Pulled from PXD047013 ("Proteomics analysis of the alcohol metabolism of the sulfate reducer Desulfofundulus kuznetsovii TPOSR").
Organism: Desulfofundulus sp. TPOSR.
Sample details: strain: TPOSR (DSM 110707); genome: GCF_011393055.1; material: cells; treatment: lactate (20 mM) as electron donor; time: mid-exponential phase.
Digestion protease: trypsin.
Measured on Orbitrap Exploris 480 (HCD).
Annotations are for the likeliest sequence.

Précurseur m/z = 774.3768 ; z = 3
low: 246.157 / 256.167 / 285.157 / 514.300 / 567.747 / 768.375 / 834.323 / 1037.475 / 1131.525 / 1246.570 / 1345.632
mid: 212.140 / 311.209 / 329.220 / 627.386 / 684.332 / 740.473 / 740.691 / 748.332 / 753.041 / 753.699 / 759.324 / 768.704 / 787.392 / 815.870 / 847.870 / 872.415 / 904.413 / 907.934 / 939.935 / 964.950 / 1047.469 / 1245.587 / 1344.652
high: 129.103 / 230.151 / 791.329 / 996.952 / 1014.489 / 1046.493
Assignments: y(2) +AR = 246.16; y(6) = 748.33; y(9)++ +RDD = 567.75; y(14)++ = 791.33; y(15)++ +I = 847.87; y(16)++ +L = 904.41; y(17)++ +A = 939.94; y(18)++ +N = 996.95; y(19)++ +V = 1046.49; y(20)+++ +K = 740.69; b(2) +TK = 230.15; b(3) +V = 329.22; b(5) +NA = 514.30; b(6) +L = 627.39; b(7) +I = 740.47; b(15)++ = 787.39; y(6)-CH4SO = 684.33; y(14)-CH4SO++ = 759.32; y(15)-CH4SO++ = 815.87; y(16)-CH4SO++ = 872.42; y(17)-CH4SO++ = 907.93; y(19)-CH4SO++ = 1014.49; y(19)-H2O++ = 1037.48; b(2)-H2O = 212.14; b(3)-H2O = 311.21; b(18)-H2O++ = 964.95; precursor-CH4SO+++ = 753.04; precursor-H2O+++ = 768.38; precursor-NH3+++ = 768.70; internal VNA = 285.16
Best candidate: TKVNALIGTSSDRDDPEM(ox)EAR [90%]
Modifications: oxidation on M18
Elemental formula: C93H157N29O38S
Theoretical neutral mass: 2320.0965 Da
Precursor error: +5.2 ppm
Intensity explained: 80%
Backbone bonds with an ion: 10 of 20
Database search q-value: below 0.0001
Measured neutral mass: 2320.109 Da
Order not fixed by the main ion series: G8-D12, R13-D15, P16-E19, A20-R21